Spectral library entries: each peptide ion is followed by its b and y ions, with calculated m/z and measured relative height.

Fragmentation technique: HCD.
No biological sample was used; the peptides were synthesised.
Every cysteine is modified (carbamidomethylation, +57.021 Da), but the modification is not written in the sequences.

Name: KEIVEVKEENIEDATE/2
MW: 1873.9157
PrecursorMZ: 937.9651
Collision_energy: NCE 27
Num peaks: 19
148.060 11 y1
249.108 27 y2
258.145 20 b2
371.229 17 b3
470.297 25 b4
564.215 7 y5
599.340 15 b5
599.819 9 b10^2
698.408 30 b6
720.883 18 b12^2
778.396 45 b13^2
813.915 33 b14^2
864.439 100 b15^2
955.546 8 b8
1049.427 14 y9
1084.589 7 b9
1177.522 9 y10
1276.590 6 y11
1311.715 10 b11

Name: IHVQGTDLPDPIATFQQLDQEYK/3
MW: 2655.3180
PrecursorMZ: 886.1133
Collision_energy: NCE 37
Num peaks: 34
147.113 25 y1
251.150 75 b2
310.176 47 y2
350.219 62 b3
376.190 7 b7^2
432.732 3 b8^2
439.219 12 y3
478.277 25 b4
481.259 2 b9^2
535.299 9 b5
538.772 4 b10^2
567.277 33 y4
587.299 12 b11^2
636.346 11 b6
643.841 3 b12^2
679.359 2 b13^2
682.304 46 y5
751.373 93 b7
795.388 39 y6
864.457 100 b8
923.447 24 y7
961.510 5 b9
1045.531 2 b19^2
1051.505 18 y8
1061.521 4 y18^2
1076.537 85 b10
1173.590 6 b11
1198.574 19 y9
1286.674 6 b12
1299.622 20 y10
1357.711 3 b13
1370.659 19 y11
1458.759 2 b14
1580.796 3 y13

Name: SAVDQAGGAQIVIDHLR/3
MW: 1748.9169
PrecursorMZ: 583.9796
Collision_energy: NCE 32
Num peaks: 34
159.076 65 b2
175.119 13 y1
258.145 19 b3
270.648 1 y4^2
288.203 9 y2
327.190 1 y5^2
373.172 10 b4
376.724 7 y6^2
425.262 43 y3
433.266 4 y7^2
497.296 5 y8^2
501.230 4 b5
532.814 6 y9^2
540.289 43 y4
561.325 10 y10^2
572.267 4 b6
589.836 46 y11^2
625.354 47 y12^2
653.373 68 y5
686.310 2 b8
689.383 13 y13^2
746.897 36 y14^2
752.441 100 y6
757.348 2 b9
788.410 1 b16^2
796.431 10 y15^2
865.525 49 y7
885.406 4 b10
993.584 24 y8
998.490 2 b11
1064.621 8 y9
1121.643 11 y10
1178.664 28 y11
1249.701 15 y12

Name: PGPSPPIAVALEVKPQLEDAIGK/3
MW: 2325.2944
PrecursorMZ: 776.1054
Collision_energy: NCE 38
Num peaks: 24
147.113 40 y1
155.081 90 b2
204.134 86 y2
252.134 19 b3
317.218 15 y3
339.166 15 b4
388.255 27 y4
436.219 10 b5
485.764 25 y9^2
503.282 15 y5
599.346 14 y11^2
717.393 18 b8
745.409 18 y7
791.454 31 b16^2
805.462 20 y15^2
816.461 14 b9
887.499 24 b10
946.049 17 y18^2
970.520 100 y9
994.575 49 y19^2
1098.615 44 y10
1129.625 23 b12
1197.684 27 y11
1510.848 12 y14

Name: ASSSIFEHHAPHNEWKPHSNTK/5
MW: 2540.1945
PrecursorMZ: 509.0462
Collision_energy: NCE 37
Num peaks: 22
147.113 28 y1
159.076 34 b2
248.160 12 y2
293.651 8 y5^2
342.177 21 y6^2
362.203 13 y3
449.235 42 y4
492.244 8 y12^3
499.264 8 y8^2
561.610 10 y14^3
586.294 23 y5
607.296 21 y15^3
620.807 7 y10^2
650.310 8 y16^3
683.347 100 y6
689.337 18 y11^2
699.333 23 y17^3
737.863 24 y12^2
773.381 15 y13^2
811.442 13 y7
841.911 13 y14^2
1240.607 8 y10

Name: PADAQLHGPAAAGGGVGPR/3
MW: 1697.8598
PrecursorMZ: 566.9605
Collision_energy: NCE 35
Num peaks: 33
169.097 74 b2
175.119 53 y1
272.172 10 y2
284.124 46 b3
329.193 14 y3
355.161 18 b4
367.185 22 b7^2
395.696 28 b8^2
444.222 9 b9^2
455.249 7 y11^2
479.741 30 b10^2
483.220 24 b5
483.759 7 y12^2
515.259 26 b11^2
542.305 20 y6
552.289 59 y13^2
579.289 6 b13^2
596.304 19 b6
599.326 76 y7
608.831 7 y14^2
636.310 18 b15^2
670.363 74 y8
708.379 30 y16^2
714.355 7 b17^2
733.363 17 b7
741.400 46 y9
765.892 55 y17^2
790.384 20 b8
801.411 79 y18^2
812.437 26 y10
909.490 63 y11
966.512 100 y12
1103.570 24 y13

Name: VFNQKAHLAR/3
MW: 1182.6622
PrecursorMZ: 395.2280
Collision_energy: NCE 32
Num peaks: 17
175.119 26 y1
246.156 20 y2
247.144 6 b2
248.653 10 y4^2
284.172 6 y5^2
348.219 18 y6^2
359.240 32 y3
412.248 8 y7^2
469.270 39 y8^2
469.764 20 b8^2
496.299 64 y4
542.804 31 y9^2
567.336 100 y5
695.431 58 y6
823.490 16 y7
937.533 3 y8
938.521 1 b8

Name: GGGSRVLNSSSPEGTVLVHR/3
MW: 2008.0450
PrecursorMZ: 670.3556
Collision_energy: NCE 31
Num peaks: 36
115.050 1 b2
175.119 13 y1
312.178 13 y2
362.727 2 y6^2
371.204 3 b8^2
391.238 6 y7^2
411.246 14 y3
414.720 7 b9^2
415.205 2 b5
455.759 2 y8^2
458.236 2 b10^2
501.752 3 b11^2
504.285 100 y9^2
514.273 5 b6
524.330 28 y4
547.801 14 y10^2
591.317 3 y11^2
614.799 2 b13^2
623.399 16 y5
627.357 12 b7
634.833 2 y12^2
643.310 4 b14^2
693.834 3 b15^2
724.446 10 y6
741.400 14 b8
781.468 45 y7
828.432 11 b9
910.510 21 y8
915.464 20 b10
976.519 2 y19^2
1002.496 60 b11
1007.563 54 y9
1094.595 8 y10
1181.627 2 y11
1228.592 3 b13
1285.613 1 b14

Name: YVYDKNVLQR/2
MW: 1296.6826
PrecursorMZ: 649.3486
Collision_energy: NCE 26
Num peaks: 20
175.119 8 y1
263.139 33 b2
303.178 5 y2
379.238 6 y6^2
416.262 9 y3
426.202 5 b3
436.751 4 y7^2
515.330 6 y4
518.283 100 y8^2
541.229 9 b4
567.817 23 y9^2
629.373 27 y5
669.324 4 b5
757.468 22 y6
783.367 3 b6
872.495 24 y7
882.436 3 b7
1035.558 58 y8
1123.578 2 b9
1134.627 2 y9

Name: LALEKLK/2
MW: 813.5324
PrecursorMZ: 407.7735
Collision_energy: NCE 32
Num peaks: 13
147.113 13 y1
185.128 61 b2
260.197 23 y2
298.213 3 b3
315.713 12 y5^2
351.231 9 y6^2
388.292 37 y3
427.255 1 b4
517.334 47 y4
555.350 29 b5
630.419 92 y5
668.434 2 b6
701.456 100 y6

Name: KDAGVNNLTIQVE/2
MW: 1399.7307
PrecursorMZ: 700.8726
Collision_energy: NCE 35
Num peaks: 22
148.060 96 y1
244.129 12 b2
247.129 100 y2
293.153 2 b6^2
315.166 11 b3
350.175 12 b7^2
372.188 8 b4
375.187 19 y3
406.717 10 b8^2
457.241 27 b9^2
471.256 36 b5
488.271 3 y4
513.783 5 b10^2
577.812 2 b11^2
585.299 18 b6
589.319 1 y5
627.346 5 b12^2
699.342 37 b7
812.426 35 b8
913.474 60 b9
1026.558 36 b10
1154.616 27 b11

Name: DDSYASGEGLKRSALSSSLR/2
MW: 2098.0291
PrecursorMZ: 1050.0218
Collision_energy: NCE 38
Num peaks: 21
175.119 75 y1
231.061 22 b2
288.203 6 y2
318.093 32 b3
375.235 4 y3
462.267 8 y4
481.157 5 b4
549.299 10 y5
552.194 5 b5
609.370 3 y11^2
637.881 48 y12^2
662.383 7 y6
702.402 4 y13^2
730.913 7 y14^2
733.420 9 y7
774.429 7 y15^2
809.947 8 y16^2
820.452 26 y8
891.479 6 y17^2
934.995 100 y18^2
992.508 51 y19^2

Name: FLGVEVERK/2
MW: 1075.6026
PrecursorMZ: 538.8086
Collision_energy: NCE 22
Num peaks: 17
147.113 2 y1
261.160 37 b2
303.214 14 y2
318.181 16 b3
380.222 3 y6^2
408.732 58 y7^2
417.250 10 b4
432.257 7 y3
465.274 20 y8^2
531.325 13 y4
546.292 8 b5
660.367 42 y5
759.436 6 y6
774.403 8 b7
816.457 100 y7
929.541 2 y8
930.504 6 b8

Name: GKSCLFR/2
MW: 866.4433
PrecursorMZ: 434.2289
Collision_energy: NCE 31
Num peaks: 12
175.119 11 y1
186.124 23 b2
273.156 3 b3
298.155 1 y4^2
322.187 6 y2
341.671 1 y5^2
405.718 9 y6^2
433.186 1 b4
435.271 8 y3
546.270 1 b5
595.302 20 y4
682.334 100 y5